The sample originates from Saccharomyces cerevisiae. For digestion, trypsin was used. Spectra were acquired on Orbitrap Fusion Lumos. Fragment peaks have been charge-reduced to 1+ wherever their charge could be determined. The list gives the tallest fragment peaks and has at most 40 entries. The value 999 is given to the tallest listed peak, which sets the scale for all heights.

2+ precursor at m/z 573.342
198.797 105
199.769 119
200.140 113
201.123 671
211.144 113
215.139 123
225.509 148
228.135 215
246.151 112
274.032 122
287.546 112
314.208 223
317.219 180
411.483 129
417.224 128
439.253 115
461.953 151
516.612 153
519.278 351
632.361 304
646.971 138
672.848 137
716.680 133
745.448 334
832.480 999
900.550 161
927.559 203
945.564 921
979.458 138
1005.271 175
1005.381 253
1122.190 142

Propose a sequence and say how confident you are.
SLLSLLSDLGK (very high)

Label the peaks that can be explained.
m/z 201.123: b2+
m/z 314.208: b3+
m/z 317.219: y3+
m/z 519.278: y5+
m/z 632.361: y6+
m/z 745.448: y7+
m/z 832.480: y8+
m/z 927.559: y9-H2O+
m/z 945.564: y9+

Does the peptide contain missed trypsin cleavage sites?
No missed cleavages.

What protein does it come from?
Serine/threonine-protein kinase TOR1 (TOR1, P35169), residues 1893 to 1903; number of other genes with the same peptide: 1.

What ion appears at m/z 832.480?
m/z 832.480, ion y8+, the last 8 residues (SLLSDLGK), charge 1+.